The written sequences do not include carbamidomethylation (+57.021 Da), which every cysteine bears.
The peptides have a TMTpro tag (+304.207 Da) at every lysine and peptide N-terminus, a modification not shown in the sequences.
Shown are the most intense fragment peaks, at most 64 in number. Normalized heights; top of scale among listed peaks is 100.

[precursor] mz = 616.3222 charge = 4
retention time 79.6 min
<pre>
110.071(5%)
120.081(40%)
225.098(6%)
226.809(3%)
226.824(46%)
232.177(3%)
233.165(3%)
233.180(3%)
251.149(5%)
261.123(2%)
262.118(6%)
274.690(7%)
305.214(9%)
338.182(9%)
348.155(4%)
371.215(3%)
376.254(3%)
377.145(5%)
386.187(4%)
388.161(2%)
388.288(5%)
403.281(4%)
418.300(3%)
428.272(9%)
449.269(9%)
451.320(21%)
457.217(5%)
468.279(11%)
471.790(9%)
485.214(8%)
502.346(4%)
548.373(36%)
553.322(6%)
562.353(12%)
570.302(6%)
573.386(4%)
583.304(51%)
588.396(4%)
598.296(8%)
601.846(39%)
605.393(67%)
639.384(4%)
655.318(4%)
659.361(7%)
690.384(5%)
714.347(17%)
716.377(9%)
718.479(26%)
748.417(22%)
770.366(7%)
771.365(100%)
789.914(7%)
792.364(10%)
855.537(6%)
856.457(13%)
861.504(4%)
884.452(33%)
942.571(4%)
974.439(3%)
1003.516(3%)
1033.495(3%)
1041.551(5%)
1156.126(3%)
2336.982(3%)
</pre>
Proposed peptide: YDMGLFNDPYSHLGPK
Reliability: 99%
Modifications: only the fixed ones; Elemental formula: C101[13C]14H170N22[15N]4O31S; Bonds covered: 15 of 15; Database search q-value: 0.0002; Neutral mass: 2461.260 Da; Residues the ladder does not order: none
Annotation:
- b4, 771.365
- y3, 605.393
- b2, 583.304
- imm(F), 120.081
- y8²⁺, 601.846
- y2, 548.373
- b5, 884.452
- y4, 718.479
- y1, 451.320
- b3, 714.347
- a5, 856.457
- b1, 468.279
- y6²⁺, 471.790
- y10²⁺, 716.377
- cleaved tag, 305.214
- y5²⁺, 428.272
- int. SHL, 338.182
- int. PYSH, 485.214
- int. PYSHL, 598.296
- y11²⁺, 789.914
- y2²⁺, 274.690
- y9²⁺, 659.361
- y5, 855.537
- int. FN, 262.118
- y7²⁺, 553.322
- int. SH, 225.098
- imm(H), 110.071
- int. FND, 377.145
- int. HL, 251.149
- int. PYSHLG, 655.318
- int. PYS, 348.155
- y6, 942.571
- int. YSH, 388.161
- int. PY, 261.123

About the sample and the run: Digest: trypsin. The peptides were measured on Orbitrap Fusion Lumos.